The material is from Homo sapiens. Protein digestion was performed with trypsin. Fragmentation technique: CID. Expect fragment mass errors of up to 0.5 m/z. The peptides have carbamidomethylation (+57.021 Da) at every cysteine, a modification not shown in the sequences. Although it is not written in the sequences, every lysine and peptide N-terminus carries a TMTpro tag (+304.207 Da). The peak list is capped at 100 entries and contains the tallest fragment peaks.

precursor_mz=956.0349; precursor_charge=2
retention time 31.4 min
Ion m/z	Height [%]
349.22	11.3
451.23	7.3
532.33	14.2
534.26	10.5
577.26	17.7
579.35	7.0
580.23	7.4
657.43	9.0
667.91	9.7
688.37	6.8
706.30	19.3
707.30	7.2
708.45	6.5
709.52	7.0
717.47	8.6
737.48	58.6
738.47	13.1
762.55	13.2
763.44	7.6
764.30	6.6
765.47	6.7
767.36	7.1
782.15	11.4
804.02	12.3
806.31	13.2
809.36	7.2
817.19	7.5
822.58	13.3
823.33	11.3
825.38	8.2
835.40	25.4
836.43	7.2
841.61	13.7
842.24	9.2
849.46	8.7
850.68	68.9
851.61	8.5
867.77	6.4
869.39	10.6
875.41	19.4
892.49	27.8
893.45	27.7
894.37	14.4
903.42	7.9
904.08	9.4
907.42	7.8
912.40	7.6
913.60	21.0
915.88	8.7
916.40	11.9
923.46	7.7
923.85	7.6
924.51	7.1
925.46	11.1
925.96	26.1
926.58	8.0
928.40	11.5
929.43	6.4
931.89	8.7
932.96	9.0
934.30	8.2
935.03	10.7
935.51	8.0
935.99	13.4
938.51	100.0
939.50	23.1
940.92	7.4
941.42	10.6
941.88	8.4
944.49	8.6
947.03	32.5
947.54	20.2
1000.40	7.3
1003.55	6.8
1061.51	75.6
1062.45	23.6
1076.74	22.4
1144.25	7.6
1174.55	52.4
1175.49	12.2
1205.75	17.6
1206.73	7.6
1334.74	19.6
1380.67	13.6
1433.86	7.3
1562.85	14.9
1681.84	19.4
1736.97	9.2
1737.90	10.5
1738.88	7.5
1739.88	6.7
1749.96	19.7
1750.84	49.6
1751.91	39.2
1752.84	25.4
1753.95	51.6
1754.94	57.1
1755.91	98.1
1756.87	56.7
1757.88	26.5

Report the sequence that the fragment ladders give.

The precursor at m/z 956.0349 with charge 2+ has a neutral mass of 1910.055 Da.

y series (read from the C-terminus; start 19.018, water plus a proton):
y(n) 349.22: +330.20 = a gap of unknown composition
y(n) 577.26: +228.04 = a gap (could be D + L/I, or E + V, or M + P, or N + N, in either order)
y(n) 706.30: +129.04 = E
y(n) 835.40: +129.10 = E
y(n) 1061.51: +226.11 = a gap (could be E + P, or L/I + L/I, in either order)
y(n) 1174.55: +113.04 = L/I
What is left from the last y ion to MH+: 736.51 = K(+304.21) with the terminal +304.21

For the b series, read from the N-terminus and start from a proton (1.007):
b1 737.48: +736.47 = K(+304.21) with the terminal +304.21
b2 850.68: +113.20 = L/I
b4 1076.74: +226.06 = a gap (could be E + P, or L/I + L/I, in either order)
b5 1205.75: +129.01 = E
b6 1334.74: +128.99 = E
b7 1433.86: +99.12 = V
b8 1562.85: +128.99 = E
b10 1736.97: +174.12 = tentatively S + S
End of the b ladder to MH+ - H2O: 156.08 = R

These singly charged ions give only part of the sequence: KL<226.06>EEVE<174.12>R. L stands for leucine or isoleucine, which have the same mass.

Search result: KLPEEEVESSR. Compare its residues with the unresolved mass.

- PE: calculated 226.095, observed 226.06
- SS: calculated 174.064, observed 174.12
Total: 1910.061 Da calculated, 1910.055 Da from the precursor.

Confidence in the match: 99%
Marked peaks:
mz,ion
349.22,y3
577.26,y5
667.91,b6(2+)
688.37,y6-H2O
706.30,y6
707.30,y6+i
709.52,a1
717.47,b7(2+)
737.48,b1
738.47,b1+i
782.15,b8(2+)
822.58,a2
835.40,y7
836.43,y7+i
850.68,b2
851.61,b2+i
947.03,precursor-H2O(2+)
1061.51,y9
1062.45,y9+i
1076.74,b4
1174.55,y10
1175.49,y10+i
1205.75,b5
1206.73,b5+i
1334.74,b6
1433.86,b7
1562.85,b8
1736.97,b10
1737.90,b10+i